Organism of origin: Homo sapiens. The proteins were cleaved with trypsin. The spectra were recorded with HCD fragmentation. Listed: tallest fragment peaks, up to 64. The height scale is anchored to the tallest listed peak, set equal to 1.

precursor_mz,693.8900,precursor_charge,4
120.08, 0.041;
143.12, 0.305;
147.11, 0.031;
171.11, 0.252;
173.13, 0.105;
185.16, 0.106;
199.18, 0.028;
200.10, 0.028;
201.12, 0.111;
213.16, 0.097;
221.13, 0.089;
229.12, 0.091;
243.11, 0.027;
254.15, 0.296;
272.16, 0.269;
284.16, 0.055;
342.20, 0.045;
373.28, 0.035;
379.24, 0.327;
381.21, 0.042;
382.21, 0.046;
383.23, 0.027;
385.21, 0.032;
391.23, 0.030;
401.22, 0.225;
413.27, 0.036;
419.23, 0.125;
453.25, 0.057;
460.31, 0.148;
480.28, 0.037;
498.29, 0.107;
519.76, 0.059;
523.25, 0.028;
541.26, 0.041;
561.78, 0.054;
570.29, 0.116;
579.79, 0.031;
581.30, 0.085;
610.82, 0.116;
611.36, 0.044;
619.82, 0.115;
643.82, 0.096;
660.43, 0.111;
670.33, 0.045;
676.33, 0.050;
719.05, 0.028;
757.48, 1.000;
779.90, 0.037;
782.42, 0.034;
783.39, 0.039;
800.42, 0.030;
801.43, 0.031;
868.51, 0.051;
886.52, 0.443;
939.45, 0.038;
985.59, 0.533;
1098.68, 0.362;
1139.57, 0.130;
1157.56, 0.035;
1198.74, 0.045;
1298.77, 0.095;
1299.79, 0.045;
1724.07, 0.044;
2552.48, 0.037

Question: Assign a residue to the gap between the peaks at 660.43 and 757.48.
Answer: The gap is 97.05, which matches proline (P), residue mass 97.05.

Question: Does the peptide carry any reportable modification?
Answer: None.

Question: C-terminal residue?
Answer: K (lysine).

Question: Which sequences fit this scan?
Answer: AVTFPLGNAQSSTTVTVLVEPTVSLIK
Confidence: firm

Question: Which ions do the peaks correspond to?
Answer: immonium F (120.08), a2 (143.12), y1 (147.11), b2 (171.11), int. VT-CO (173.13), int. VL-CO (185.16), int. AQ (200.10), int. VT (201.12), int. VL (213.16), int. VE (229.12), int. GNA (243.11), b3-H2O (254.15), b3 (272.16), int. LVE (342.20), y3 (373.28), y7^2+ (379.24), int. PLGN (382.21), int. PTVS (385.21), a4 (391.23), b4-H2O (401.22), b4 (419.23), int. PLGNA (453.25), y4 (460.31), int. PTVSL (498.29), int. PLGNAQ (581.30), b6-H2O (611.36), y6 (660.43), y7 (757.48), b8-H2O (782.42), b8-NH3 (783.39), b8 (800.42), b8 isotope (801.43), y8-H2O (868.51), y8 (886.52), y9 (985.59), y10 (1098.68), y12 (1298.77)

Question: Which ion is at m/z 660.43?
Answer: The peak at m/z 660.43 is assigned to y6, which represents the last 6 residues (TVSLIK), charge 1+.